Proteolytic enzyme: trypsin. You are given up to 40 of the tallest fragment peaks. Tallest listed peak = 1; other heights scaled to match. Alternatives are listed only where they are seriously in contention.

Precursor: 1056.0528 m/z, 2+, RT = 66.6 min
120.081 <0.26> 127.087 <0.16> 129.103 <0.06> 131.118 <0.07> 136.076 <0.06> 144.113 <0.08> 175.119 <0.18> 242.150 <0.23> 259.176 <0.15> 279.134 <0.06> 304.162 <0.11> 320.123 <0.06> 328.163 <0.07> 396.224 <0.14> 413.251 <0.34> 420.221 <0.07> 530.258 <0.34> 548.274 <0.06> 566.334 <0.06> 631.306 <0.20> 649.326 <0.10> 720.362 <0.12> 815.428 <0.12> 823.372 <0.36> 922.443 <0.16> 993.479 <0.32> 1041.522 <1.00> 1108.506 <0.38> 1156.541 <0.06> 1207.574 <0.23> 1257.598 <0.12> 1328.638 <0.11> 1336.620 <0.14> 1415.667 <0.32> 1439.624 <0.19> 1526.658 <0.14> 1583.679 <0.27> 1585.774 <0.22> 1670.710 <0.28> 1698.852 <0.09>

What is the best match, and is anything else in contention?
- LQK(carb)LGISATDPEALTPEER | 90%

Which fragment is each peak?
y_1 at 175.12, b_2 at 242.15, y_2 at 304.16, b_3-NH3 at 396.22, b_3 at 413.25, y_4 at 530.26, b_5-NH3 at 566.33, y_5 at 631.31, y_7 at 815.43, y_9 at 1041.52, y_10 at 1156.54, y_11 at 1257.60, y_12 at 1328.64, y_13 at 1415.67, y_15 at 1585.77, y_16 at 1698.85

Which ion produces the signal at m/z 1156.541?
The annotation at m/z 1156.541 is y_10, which stands for the last 10 residues (DPEALTPEER), charge 1+.

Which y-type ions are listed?
y1, y2, y4, y5, y7, y9, y10, y11, y12, y13, y15 and y16.